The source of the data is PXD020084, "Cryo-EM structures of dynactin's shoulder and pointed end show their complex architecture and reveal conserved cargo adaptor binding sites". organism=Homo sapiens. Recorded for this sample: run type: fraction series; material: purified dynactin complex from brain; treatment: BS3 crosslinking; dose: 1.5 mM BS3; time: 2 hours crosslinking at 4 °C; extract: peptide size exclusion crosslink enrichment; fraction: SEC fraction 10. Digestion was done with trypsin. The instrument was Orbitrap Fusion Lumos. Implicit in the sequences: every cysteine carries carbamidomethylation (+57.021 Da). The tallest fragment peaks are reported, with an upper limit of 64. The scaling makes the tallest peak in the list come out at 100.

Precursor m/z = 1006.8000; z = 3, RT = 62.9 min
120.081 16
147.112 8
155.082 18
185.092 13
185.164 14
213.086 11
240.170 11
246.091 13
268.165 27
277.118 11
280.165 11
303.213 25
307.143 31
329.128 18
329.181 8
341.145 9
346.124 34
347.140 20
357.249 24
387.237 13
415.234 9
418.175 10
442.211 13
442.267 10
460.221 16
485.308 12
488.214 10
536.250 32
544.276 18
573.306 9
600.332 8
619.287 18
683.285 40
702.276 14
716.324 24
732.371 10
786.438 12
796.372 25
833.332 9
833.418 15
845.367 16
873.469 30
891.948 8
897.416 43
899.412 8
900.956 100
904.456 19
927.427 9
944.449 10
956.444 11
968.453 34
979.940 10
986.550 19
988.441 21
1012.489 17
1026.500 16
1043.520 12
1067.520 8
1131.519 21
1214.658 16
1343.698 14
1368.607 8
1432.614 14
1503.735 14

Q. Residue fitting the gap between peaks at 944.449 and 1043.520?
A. Spacing 99.071 -> valine (V), residue mass 99.068.

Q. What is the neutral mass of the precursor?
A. The m/z less the proton mass (1.00728), all multiplied by 3, is 3017.378 Da.

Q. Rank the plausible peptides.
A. MNTLLANGEVPGLFEGDEYATLM[Oxidation]TQCK (almost certain, 99%)

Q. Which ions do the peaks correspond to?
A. imm. F at 120.081, y1 at 147.112, b2 at 246.091, internal-PGL at 268.165, y2 at 307.143, b3-H2O at 329.128, internal-NTL at 329.181, b3 at 347.140, internal-PGLF at 415.234, y3-NH3 at 418.175, b4-H2O at 442.211, internal-NTLL at 442.267, b4 at 460.221, y4 at 536.250, internal-PGLFE at 544.276, b5 at 573.306, y5-CH4SO at 619.287, y5 at 683.285, y6-CH4SO at 732.371, y6 at 796.372, y7-CH4SO at 833.418, y7 at 897.416, y8-CH4SO at 904.456, b9-NH3 at 927.427, b9 at 944.449, y17-CH4SO²⁺ at 956.444, y8 at 968.453, y17²⁺ at 988.441, b10-NH3 at 1026.500, b10 at 1043.520, y9-CH4SO at 1067.520, y9 at 1131.519, y12-CH4SO at 1368.607, y12 at 1432.614